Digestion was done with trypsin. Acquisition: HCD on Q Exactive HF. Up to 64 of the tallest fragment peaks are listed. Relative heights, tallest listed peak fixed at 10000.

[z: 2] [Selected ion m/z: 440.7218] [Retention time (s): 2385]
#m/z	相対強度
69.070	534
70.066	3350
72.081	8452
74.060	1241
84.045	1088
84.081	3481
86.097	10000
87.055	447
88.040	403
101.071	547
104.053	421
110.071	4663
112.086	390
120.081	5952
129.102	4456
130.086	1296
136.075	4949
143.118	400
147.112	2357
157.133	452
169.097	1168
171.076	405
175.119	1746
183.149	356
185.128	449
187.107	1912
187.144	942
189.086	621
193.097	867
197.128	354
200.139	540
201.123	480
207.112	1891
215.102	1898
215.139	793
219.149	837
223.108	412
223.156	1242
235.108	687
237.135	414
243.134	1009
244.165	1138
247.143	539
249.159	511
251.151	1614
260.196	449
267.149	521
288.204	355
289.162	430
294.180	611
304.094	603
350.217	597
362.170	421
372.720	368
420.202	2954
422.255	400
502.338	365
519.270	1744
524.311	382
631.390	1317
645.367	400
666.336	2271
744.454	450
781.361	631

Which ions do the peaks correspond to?
175.119 [y1 +R]; 289.162 [y2 +N]; 420.202 [y3 +M]; 519.270 [y4 +V]; 666.336 [y5 +F]; 781.361 [y6 +D]; 215.102 [b2 +VD]; 362.170 [b3 +F]; 187.107 [a2]; 72.081 [Imm-V]; 87.055 [Imm-N]; 88.040 [Imm-D]; 104.053 [Imm-M]; 112.086 [Imm-R-NH3]; 120.081 [Imm-F]

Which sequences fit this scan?
VDFVMNR (confident)